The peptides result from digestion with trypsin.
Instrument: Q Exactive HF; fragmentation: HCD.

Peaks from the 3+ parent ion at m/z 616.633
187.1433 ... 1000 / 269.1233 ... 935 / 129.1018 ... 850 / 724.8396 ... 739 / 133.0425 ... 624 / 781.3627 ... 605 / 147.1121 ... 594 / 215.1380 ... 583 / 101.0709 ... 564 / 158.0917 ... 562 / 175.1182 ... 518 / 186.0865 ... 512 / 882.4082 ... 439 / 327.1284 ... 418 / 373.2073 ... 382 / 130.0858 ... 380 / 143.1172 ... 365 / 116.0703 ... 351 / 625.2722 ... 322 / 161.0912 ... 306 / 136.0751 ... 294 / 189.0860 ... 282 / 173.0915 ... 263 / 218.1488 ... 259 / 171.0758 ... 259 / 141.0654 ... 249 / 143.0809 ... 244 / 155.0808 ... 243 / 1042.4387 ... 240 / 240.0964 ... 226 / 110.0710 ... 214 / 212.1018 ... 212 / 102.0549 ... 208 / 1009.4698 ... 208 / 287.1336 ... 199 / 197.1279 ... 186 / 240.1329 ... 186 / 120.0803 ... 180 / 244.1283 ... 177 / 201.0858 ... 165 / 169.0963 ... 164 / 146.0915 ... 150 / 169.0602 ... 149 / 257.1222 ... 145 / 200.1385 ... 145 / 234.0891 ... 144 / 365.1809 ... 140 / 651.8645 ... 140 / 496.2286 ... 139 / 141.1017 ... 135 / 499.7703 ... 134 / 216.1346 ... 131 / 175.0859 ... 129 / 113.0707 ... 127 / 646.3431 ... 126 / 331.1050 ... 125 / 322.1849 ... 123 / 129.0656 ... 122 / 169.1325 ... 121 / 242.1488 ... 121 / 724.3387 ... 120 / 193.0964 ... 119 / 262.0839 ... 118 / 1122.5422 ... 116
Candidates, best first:
  NATLPGGDIGGDRDGYAAK, 90%
PTMs: none; Chemical formula: C77H122N24O29; Explained intensity: 36%; Cleavages seen: 7 of 18; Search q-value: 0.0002; Residues whose order the peaks leave open: N1-A2, P5-D8, G10-A17
Explained peaks: 147.1121 = y1; 218.1488 = y2; 1009.4698 = y10; 1122.5422 = y11; 724.8396 = y15++; 186.0865 = b2; 287.1336 = b3; 129.1018 = y1-H2O; 130.0858 = y1-NH3; 200.1385 = y2-H2O; 496.2286 = y10-H2O++; 169.0602 = b2-NH3; 269.1233 = b3-H2O; 158.0917 = a2; 212.1018 = internal PGG; 327.1284 = internal PGGD; 136.0751 = imm. Y